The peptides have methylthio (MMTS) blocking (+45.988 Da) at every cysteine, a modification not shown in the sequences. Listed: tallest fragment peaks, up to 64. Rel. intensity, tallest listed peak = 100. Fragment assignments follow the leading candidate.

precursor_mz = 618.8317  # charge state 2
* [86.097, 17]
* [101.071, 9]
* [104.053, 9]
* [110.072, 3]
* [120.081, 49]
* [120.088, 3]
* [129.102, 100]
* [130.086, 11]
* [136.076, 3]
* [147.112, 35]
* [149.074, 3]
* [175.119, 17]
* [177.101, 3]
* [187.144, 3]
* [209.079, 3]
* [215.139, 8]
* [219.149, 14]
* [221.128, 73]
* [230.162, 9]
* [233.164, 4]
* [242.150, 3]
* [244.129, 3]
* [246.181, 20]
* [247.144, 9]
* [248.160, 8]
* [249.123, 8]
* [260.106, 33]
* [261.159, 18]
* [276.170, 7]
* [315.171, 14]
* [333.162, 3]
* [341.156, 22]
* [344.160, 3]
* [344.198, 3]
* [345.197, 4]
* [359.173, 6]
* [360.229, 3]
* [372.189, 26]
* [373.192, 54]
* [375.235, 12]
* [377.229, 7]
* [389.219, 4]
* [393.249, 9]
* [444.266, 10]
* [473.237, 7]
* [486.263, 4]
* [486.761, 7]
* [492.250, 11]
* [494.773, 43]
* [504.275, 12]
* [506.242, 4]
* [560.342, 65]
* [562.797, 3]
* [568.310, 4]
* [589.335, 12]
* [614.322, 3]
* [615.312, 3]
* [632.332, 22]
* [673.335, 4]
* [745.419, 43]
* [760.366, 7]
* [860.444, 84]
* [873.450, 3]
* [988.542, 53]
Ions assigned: 86.097 is imm L/I; 101.071 is imm Q; 120.081 is imm F; 175.119 is y1; 221.128 is a2; 242.150 is int. LQ; 244.129 is int. KD; 249.123 is b2; 276.170 is int. FK; 375.235 is y3; 486.263 is y4-H2O; 492.250 is b4; 494.773 is y8(2+); 504.275 is y4; 568.310 is y9(2+); 614.322 is y5-H2O; 615.312 is y5-NH3; 632.332 is y5; 745.419 is y6; 860.444 is y7; 988.542 is y8
Match: TFKDLQESLR [high]
PTMs: none | Molecular formula: C54H89N15O18 | Theoretical neutral mass: 1235.6510 Da | Precursor error: -1.7 ppm | Explained intensity: 45% | Bond coverage: 8 of 9 | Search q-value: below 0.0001 | Order taken from the database: S8-L9

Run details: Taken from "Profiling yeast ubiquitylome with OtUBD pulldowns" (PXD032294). Taxonomy: Saccharomyces cerevisiae. Sample details: material: whole cell lysate, affinity pulldown eluate; medium: YPD; time: mid-exponential phase. Proteolysis: trypsin. Source instrument: Q Exactive.